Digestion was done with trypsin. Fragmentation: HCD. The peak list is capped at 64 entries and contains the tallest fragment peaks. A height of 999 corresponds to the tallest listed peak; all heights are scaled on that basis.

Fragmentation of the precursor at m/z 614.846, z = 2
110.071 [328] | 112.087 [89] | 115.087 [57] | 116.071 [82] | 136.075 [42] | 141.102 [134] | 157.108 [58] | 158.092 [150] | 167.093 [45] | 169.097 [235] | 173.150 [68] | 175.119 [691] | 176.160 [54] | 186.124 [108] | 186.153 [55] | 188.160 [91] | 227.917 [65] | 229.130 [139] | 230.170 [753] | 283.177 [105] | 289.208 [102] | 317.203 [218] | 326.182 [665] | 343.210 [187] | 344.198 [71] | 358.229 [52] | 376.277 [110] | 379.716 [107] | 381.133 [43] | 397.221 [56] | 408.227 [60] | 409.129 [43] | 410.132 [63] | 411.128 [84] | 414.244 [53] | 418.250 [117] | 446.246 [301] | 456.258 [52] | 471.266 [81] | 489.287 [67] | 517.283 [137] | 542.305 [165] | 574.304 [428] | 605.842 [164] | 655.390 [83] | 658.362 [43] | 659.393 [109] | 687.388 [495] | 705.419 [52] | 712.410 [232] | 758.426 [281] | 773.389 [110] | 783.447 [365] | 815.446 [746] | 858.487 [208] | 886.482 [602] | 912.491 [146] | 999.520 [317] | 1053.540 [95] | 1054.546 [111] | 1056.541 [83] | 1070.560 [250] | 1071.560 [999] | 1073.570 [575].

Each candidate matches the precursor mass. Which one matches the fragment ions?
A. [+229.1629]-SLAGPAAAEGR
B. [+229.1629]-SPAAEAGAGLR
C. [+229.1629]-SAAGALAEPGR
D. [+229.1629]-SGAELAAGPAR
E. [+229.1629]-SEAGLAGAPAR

E, that is, [+229.1629]-SEAGLAGAPAR. b and y ions matched: 5 for A, 5 for B, 3 for C, 11 for D and 17 for E.

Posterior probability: 99%
Marked peaks: 112.087 immonium R-NH3 | 141.102 internal-AP-CO | 157.108 y1-H2O | 158.092 y1-NH3 | 169.097 internal-AP | 175.119 y1 | 229.130 y2-NH3 | 230.170 intact tag | 289.208 a1 | 317.203 b1 | 326.182 y3-NH3 | 343.210 y3 | 397.221 y4-NH3 | 414.244 y4 | 418.250 a2 | 446.246 b2 | 471.266 y5 | 489.287 a3 | 517.283 b3 | 542.305 y6 | 574.304 b4 | 605.842 prec-H2O 2+ | 655.390 y7 | 659.393 a5 | 687.388 b5 | 712.410 y8 | 758.426 b6 | 783.447 y9 | 815.446 b7 | 858.487 a8 | 886.482 b8 | 912.491 y10